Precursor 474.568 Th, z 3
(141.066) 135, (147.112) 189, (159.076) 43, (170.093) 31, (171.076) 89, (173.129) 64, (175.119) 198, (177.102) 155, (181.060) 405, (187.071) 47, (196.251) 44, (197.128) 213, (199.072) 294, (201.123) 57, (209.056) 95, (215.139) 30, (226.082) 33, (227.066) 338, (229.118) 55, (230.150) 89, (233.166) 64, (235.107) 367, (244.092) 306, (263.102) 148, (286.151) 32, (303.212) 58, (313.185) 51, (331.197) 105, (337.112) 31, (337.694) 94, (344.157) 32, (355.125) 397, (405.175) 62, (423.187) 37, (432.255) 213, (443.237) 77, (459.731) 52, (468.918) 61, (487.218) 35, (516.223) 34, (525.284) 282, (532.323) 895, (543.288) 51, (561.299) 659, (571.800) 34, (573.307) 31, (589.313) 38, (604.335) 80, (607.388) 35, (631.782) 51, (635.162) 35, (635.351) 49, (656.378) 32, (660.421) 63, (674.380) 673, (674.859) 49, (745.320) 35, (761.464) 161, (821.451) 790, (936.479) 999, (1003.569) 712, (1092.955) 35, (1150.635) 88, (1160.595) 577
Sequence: EDQIDFLEERK
Confidence in the match: confident, 99%
Mods: none | Theoretical neutral mass: 1420.6834 Da | Bonds covered: 9 of 10 | From protein: Heat shock protein 90 (hsp-90, Q18688) | Protein's organism: Caenorhabditis elegans | Neutral mass: 1420.682 Da
Interpreted peaks:
147.112,y1
303.212,y2
432.255,y3
561.299,y4
674.380,y5
337.694,y5²⁺
821.451,y6
936.479,y7
525.284,y8²⁺
589.313,y9²⁺
543.288,y4-H2O
656.378,y5-H2O
459.731,y7-H2O²⁺
1160.595,y9-NH3
227.066,b2-H2O
355.125,b3-H2O
201.123,int(ID-CO)
229.118,int(ID)
235.107,int(DF-CO)
244.092,int(DQ)
263.102,int(DF)
286.151,int(ER)

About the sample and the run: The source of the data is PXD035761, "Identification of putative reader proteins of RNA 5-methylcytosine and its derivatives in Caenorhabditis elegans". The sample originates from Caenorhabditis elegans. Sample details: material: whole worm lysate, RNA bait pulldown; time: gravid adult; medium: NGM plates with E. coli HB101. Digest: trypsin. Measured on Q Exactive. The peak lists were processed by MaxQuant, which moves fragments of known charge to their 1+ m/z.